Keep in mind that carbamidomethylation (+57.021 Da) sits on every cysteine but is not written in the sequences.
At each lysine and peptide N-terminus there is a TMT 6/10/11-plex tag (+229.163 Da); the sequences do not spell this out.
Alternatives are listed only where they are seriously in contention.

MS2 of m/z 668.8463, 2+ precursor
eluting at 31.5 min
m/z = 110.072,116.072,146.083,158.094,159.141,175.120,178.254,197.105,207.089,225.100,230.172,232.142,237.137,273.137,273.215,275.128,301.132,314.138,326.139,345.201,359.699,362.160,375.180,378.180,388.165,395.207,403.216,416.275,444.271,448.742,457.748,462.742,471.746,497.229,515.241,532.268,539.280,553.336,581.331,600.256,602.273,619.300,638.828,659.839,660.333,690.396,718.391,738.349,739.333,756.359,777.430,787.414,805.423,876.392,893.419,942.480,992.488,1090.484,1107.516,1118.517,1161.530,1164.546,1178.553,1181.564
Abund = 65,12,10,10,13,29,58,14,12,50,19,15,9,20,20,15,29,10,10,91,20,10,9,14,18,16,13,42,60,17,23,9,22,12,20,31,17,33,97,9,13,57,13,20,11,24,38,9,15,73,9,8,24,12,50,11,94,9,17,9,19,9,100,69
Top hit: DVHHSHYGR (0.99)
Modifications: only the fixed ones; Bond coverage: 8 of 8; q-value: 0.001
Peaks accounted for: 175.120: y1; 232.142: y2; 395.207: y3; 532.268: y4; 619.300: y5; 756.359: y6; 893.419: y7; 992.488: y8; 345.201: b1; 444.271: b2; 581.331: b3; 718.391: b4; 359.699: b4++; 805.423: b5; 403.216: b5++; 942.480: b6; 471.746: b6++; 158.094: y1-NH3; 378.180: y3-NH3; 515.241: y4-NH3; 602.273: y5-NH3; 738.349: y6-H2O; 739.333: y6-NH3; 876.392: y7-NH3; 787.414: b5-H2O; 462.742: b6-H2O++; 416.275: a2; 553.336: a3; 690.396: a4; 777.430: a5; 659.839: precursor-H2O++; 660.333: precursor-NH3++; 197.105: int(HS-CO); 207.089: int(HS-H2O); 225.100: int(HS); 237.137: int(VH); 273.137: int(HY-CO); 275.128: int(HH); 301.132: int(HY); 362.160: int(HHS); 388.165: int(SHY); 110.072: imm H; 230.172: cleaved tag

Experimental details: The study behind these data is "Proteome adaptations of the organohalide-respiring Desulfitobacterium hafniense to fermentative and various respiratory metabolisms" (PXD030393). Origin (species): Desulfitobacterium hafniense DCB-2. Sample conditions: strain: DCB-2; material: cells; extract: OFF-Gel peptide fraction; fraction: 10. Protease: trypsin. MS2 spectra: HCD, acquired on Orbitrap Fusion Lumos.